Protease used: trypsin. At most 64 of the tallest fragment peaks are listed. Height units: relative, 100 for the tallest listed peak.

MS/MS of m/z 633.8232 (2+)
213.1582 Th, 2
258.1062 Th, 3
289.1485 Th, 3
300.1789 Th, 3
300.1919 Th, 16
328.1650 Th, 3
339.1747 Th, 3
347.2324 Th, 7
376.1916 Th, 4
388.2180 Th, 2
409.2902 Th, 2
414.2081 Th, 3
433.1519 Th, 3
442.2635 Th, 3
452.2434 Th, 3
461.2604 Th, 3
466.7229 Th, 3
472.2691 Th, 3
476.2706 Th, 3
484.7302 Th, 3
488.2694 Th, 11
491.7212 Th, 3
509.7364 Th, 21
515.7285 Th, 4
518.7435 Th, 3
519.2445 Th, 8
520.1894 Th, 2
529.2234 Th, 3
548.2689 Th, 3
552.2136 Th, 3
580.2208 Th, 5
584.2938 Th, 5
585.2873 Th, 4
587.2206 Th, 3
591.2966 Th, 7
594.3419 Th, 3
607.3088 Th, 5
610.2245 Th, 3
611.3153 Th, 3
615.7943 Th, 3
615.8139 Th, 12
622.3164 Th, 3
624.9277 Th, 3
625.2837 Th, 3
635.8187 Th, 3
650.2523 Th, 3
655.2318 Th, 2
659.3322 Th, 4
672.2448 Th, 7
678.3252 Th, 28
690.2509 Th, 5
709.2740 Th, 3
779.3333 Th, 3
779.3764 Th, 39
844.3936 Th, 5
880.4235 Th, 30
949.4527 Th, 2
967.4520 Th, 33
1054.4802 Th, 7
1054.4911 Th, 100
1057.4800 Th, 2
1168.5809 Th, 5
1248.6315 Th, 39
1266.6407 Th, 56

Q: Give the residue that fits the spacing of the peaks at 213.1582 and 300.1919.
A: The gap equals 87.0337 and corresponds to serine (S), which has a residue mass of 87.0320.

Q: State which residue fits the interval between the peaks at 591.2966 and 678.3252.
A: With a residue mass of 87.0320, serine (S) matches the gap of 87.0286.

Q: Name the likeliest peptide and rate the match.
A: VLSSTTSDELSK
Match confidence: very high, 99%

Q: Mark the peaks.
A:
213.1582,b2
300.1919,b3
347.2324,y3
433.1519,internal-TSDE
476.2706,y4
488.2694,b5
518.7435,y10-H2O++
519.2445,y10-NH3++
584.2938,y11++
591.2966,y5
678.3252,y6
779.3764,y7
880.4235,y8
949.4527,y9-H2O
967.4520,y9
1054.4911,y10
1266.6407,p

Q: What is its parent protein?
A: Serine/threonine-protein kinase TOR1 (TOR1, P35169), residues 1121 to 1132.

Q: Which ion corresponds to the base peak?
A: m/z 1054.4911, ion y10, the last 10 residues (SSTTSDELSK), charge 1+.

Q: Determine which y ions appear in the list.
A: y3, y4, y5, y6, y7, y8, y9, y10 and y11.

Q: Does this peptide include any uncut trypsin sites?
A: None.